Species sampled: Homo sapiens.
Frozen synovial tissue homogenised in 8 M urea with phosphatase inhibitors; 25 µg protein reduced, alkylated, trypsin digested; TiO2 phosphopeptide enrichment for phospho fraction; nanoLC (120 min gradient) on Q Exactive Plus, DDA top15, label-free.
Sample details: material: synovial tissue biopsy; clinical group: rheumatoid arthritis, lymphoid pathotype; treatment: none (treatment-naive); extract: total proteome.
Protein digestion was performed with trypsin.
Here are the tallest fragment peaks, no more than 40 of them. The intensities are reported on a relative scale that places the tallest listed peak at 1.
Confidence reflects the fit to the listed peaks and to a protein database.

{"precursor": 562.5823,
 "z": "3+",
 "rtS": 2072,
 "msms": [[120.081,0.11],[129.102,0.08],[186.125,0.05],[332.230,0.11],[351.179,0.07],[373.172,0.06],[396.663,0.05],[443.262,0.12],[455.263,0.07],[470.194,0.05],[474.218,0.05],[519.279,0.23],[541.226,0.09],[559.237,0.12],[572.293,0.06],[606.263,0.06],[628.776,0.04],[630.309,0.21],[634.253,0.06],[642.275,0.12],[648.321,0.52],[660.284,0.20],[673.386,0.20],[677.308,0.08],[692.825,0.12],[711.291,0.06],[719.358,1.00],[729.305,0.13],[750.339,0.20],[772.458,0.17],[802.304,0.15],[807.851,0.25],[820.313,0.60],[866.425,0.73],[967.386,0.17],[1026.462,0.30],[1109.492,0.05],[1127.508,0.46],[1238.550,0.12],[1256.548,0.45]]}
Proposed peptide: ADDKETC[Carbamidomethyl]FAEEGK[Carboxymethyl]K - about even
Observed mass: 1684.725 Da
Annotated peaks: 120.081: immonium F, 129.102: y1-H2O, 351.179: y6-H2O++, 373.172: int(DKE), 474.218: int(DKET), 519.279: y4, 541.226: b5-H2O, 559.237: b5, 628.776: y10++, 630.309: y5-H2O, 642.275: b6-H2O, 648.321: y5, 660.284: b6, 692.825: y11++, 719.358: y6, 750.339: y12++, 802.304: b7-H2O, 807.851: y13++, 820.313: b7, 866.425: y7, 967.386: b8, 1026.462: y8, 1109.492: y9-H2O, 1127.508: y9, 1238.550: y10-H2O, 1256.548: y10